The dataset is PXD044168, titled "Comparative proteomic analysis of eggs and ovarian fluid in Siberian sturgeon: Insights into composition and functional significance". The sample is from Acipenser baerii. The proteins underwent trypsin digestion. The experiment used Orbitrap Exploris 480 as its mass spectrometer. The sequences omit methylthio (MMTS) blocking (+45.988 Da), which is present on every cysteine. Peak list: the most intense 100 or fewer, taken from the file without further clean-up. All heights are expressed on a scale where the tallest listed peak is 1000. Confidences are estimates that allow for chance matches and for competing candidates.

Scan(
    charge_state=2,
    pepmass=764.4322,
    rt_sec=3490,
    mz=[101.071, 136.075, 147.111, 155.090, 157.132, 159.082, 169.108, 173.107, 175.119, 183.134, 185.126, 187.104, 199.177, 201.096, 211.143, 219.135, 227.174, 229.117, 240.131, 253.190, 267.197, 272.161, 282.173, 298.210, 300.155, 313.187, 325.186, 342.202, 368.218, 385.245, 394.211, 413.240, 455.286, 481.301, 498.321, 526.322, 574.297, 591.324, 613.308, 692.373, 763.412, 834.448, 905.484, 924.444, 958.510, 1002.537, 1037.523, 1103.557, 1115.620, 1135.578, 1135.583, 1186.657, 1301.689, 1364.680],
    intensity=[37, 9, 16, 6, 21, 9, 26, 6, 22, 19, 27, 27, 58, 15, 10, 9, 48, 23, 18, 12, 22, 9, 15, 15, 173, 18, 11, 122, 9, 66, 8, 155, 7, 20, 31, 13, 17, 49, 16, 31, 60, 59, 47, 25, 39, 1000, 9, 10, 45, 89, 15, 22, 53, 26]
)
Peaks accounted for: 175.12 = y1, 211.14 = internal LP, 227.17 = b2, 229.12 = internal LD, 300.16 = internal LDA, 342.20 = b3, 385.25 = a4, 413.24 = b4, 526.32 = b5, 574.30 = y5-NH3, 591.32 = y5, 692.37 = y6, 834.45 = y8, 905.48 = y9, 1002.54 = y10, 1115.62 = y11, 1186.66 = y12, 1301.69 = y13
Proposed peptide: ILDALPAAATPTAFR, probability 99%
Elemental formula: C70H114N18O20
Share of listed intensity explained: 72%
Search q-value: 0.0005
Observed mass: 1526.850 Da
Peptide ends: one end was not made by the enzyme